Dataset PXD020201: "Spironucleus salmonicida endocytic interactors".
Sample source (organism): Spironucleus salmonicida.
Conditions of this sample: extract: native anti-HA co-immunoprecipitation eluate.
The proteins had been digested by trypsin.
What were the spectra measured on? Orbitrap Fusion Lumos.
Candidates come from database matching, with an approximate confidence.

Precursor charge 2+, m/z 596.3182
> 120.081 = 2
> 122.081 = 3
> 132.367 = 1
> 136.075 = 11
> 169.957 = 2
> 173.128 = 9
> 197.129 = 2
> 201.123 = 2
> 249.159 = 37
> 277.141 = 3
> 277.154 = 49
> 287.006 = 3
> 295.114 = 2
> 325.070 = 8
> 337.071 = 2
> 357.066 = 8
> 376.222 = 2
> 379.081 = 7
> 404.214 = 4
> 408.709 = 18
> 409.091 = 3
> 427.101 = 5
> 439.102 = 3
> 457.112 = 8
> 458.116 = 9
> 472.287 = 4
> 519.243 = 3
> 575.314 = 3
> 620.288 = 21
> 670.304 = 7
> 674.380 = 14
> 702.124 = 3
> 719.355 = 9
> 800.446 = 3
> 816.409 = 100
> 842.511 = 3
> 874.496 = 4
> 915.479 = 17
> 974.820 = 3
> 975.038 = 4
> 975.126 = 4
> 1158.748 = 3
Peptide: IYVPVTDEQK (confident)
Mods: none | Formula: C54H86N12O18 | Precursor mass error: +3.0 ppm | Matched intensity: 71% | Bond coverage: 6 of 9 | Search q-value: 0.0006 | Stretches of unproven order: I1-Y2, E8-K10
Assigned peaks: 404.214 [y3] | 519.243 [y4] | 620.288 [y5] | 719.355 [y6] | 816.409 [y7] | 408.709 [y7²⁺] | 915.479 [y8] | 277.154 [b2] | 376.222 [b3] | 249.159 [a2] | 173.128 [internal-VT-CO] | 197.129 [internal-VP] | 201.123 [internal-VT] | 670.304 [internal-PVTDEQ] | 136.075 [Imm-Y]